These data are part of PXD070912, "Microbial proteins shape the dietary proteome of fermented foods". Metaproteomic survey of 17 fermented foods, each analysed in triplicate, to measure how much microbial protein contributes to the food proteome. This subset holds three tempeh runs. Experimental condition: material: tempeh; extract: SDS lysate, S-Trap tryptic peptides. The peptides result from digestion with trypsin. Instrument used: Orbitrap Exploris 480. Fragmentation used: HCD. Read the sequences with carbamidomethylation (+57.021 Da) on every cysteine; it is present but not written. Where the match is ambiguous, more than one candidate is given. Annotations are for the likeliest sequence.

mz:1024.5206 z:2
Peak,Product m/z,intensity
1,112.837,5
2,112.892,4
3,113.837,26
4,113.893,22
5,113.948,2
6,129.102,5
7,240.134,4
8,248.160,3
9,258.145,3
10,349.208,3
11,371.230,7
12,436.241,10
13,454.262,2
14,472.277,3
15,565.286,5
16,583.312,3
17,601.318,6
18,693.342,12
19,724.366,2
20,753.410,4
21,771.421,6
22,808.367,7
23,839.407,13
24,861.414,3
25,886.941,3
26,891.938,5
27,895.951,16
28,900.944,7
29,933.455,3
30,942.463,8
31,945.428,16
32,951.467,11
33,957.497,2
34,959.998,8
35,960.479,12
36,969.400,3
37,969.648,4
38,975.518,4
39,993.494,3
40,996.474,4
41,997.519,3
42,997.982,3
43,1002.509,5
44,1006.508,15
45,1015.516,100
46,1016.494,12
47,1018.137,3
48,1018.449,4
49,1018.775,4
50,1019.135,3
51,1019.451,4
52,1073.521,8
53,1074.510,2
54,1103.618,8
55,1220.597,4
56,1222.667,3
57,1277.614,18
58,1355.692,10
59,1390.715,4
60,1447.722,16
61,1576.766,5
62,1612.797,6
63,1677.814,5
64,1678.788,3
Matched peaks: 248.160 y2, 349.208 y3, 436.241 y4, 565.286 y5, 693.342 y6, 808.367 y7, 945.428 y8, 1073.521 y9, 1220.597 y10, 1277.614 y11, 1390.715 y12, 1447.722 y13, 724.366 y13(2+), 1576.766 y14, 1677.814 y15, 839.407 y15(2+), 895.951 y16(2+), 959.998 y17(2+), 258.145 b2, 371.230 b3, 472.277 b4, 601.318 b5, 771.421 b7, 975.518 b9, 1103.618 b10, 1355.692 b12, 1612.797 b14, 900.944 b16(2+), 951.467 b17(2+), 129.102 y1-H2O, 886.941 y16-H2O(2+), 240.134 b2-H2O, 454.262 b4-H2O, 583.312 b5-H2O, 753.410 b7-H2O, 957.497 b9-H2O, 1222.667 b11-H2O, 891.938 b16-H2O(2+), 942.463 b17-H2O(2+), 1015.516 prec-H2O(2+)
Top candidate: EKLTEGLGFKHDQESTTK, probability 0.99
Modifications: none; Elemental formula: C88H142N24O32; Theoretical neutral mass: 2047.0222 Da; Bonds covered: 17 of 17; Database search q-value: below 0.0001; Observed mass: 2047.027 Da